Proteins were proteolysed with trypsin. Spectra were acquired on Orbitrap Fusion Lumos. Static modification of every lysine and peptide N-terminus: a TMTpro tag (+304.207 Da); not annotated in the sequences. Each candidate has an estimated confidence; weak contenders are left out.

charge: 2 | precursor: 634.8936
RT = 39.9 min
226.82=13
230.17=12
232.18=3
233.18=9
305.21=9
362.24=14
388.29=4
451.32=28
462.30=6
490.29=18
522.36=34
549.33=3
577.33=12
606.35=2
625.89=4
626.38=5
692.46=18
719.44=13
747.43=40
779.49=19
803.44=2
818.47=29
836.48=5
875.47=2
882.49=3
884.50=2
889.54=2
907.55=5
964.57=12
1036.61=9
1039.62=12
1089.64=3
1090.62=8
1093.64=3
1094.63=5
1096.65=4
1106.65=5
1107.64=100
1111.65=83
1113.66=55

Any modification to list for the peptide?
No modification to report.

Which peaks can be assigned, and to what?
305.21: tag ion, 362.24: b(1), 451.32: y(1), 462.30: a(2), 490.29: b(2), 522.36: y(2), 549.33: a(3), 577.33: b(3), 625.89: parent-H2O^2+, 626.38: parent-NH3^2+, 692.46: y(4), 719.44: a(5), 747.43: b(5), 779.49: y(5), 818.47: b(6), 889.54: y(6)-H2O, 907.55: y(6)

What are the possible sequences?
GQSGIAK 98%

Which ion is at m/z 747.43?
Identity of m/z 747.43: b(5) - the first 5 residues (GQSGI), charge 1+.